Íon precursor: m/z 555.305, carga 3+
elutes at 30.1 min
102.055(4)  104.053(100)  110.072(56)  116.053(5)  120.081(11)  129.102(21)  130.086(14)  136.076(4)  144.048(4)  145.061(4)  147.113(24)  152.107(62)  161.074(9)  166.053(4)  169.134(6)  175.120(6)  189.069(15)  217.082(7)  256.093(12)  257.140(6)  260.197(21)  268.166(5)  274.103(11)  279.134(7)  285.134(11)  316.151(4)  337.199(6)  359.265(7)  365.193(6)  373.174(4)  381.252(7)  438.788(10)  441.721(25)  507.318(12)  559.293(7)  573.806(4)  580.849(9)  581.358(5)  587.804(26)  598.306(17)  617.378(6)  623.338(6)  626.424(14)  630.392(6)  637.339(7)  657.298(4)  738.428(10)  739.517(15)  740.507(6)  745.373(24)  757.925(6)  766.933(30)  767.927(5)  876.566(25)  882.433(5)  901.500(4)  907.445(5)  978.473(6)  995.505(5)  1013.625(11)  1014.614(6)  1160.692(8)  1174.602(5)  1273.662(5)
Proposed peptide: MGSEVFHHLAK[+68.0262]VLK (99%)
Modified residues: crotonylation on K11
Molecular formula: C77H122N20O19S
Calculated mass: 1662.8916 Da
Matched intensity: 61%
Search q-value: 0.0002
Source protein: Enolase (eno, P0A6Q1)
Organism: Escherichia coli
Neutral mass: 1662.893 Da
Assigned peaks:
- imm. E, 102.055
- imm. M, 104.053
- imm. H, 110.072
- imm. F, 120.081
- y1-H2O, 129.102
- y1-NH3, 130.086
- internal-GS, 145.061
- y1, 147.113
- a2, 161.074
- b2, 189.069
- internal-SE, 217.082
- internal-GSE-H2O, 256.093
- internal-FH-CO, 257.140
- y2, 260.197
- internal-AK[+68.0262], 268.166
- internal-GSE, 274.103
- internal-FH, 285.134
- internal-SEV, 316.151
- y3, 359.265
- internal-GSEV, 373.174
- internal-LAK[+68.0262], 381.252
- y7++, 438.788
- y8++, 507.318
- y9++, 580.849
- y5, 626.424
- y12++, 738.428
- y13-H2O++, 757.925
- y13++, 766.933
- y7, 876.566
- y8, 1013.625
- y9, 1160.692

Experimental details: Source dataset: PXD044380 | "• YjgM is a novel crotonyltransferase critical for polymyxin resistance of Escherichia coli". Material from Escherichia coli was analysed. Whole-cell protein digested with trypsin; crotonyl-lysine peptides enriched with anti-crotonyl resin; nanoLC on a 15 cm C18 column with a 40 min gradient; NSI Q Exactive Plus MS/MS. The sample: material: whole-cell protein; genotype: wild type; extract: crotonyl-lysine peptide enrichment. The digest was prepared with trypsin. Fragmentation was carried out by HCD.